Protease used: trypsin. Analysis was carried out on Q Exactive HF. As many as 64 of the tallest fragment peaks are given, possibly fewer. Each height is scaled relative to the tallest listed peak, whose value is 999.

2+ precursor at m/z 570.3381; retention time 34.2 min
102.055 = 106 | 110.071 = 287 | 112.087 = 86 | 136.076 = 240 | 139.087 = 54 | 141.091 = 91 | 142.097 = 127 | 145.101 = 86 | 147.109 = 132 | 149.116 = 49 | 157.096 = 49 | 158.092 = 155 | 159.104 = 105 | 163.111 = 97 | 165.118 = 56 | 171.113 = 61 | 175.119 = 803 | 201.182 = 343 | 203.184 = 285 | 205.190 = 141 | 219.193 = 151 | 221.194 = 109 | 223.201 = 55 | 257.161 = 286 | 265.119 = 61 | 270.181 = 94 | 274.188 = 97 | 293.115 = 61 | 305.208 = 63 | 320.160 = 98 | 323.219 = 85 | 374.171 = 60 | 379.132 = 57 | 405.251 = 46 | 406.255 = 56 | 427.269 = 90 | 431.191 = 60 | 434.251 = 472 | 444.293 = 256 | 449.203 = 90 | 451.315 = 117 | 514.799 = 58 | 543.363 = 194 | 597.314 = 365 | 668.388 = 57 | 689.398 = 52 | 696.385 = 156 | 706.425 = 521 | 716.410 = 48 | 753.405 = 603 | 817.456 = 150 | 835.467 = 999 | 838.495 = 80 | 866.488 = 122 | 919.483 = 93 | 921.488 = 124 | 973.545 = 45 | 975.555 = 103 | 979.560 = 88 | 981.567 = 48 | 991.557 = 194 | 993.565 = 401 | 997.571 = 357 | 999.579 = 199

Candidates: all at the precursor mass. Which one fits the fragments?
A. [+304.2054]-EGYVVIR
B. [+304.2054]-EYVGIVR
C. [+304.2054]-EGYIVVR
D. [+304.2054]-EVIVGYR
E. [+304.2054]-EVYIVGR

[+304.2054]-EYVGIVR, choice B. The counts of b and y ions that match are 4 for A, 10 for B, 5 for C, 3 for D and 5 for E.

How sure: firm, 99%
Peak annotations: 102.055: Imm-E, 112.087: Imm-R-NH3, 136.076: Imm-Y, 157.096: internal VG, 158.092: y1-NH3, 171.113: internal GI, 175.119: y1, 257.161: y2-NH3, 270.181: internal VGI, 274.188: y2, 320.160: internal YVG, 406.255: a1, 427.269: y4-NH3, 434.251: b1, 444.293: y4, 543.363: y5, 597.314: b2, 668.388: a3, 689.398: y6-NH3, 696.385: b3, 706.425: y6, 753.405: b4, 838.495: a5, 866.488: b5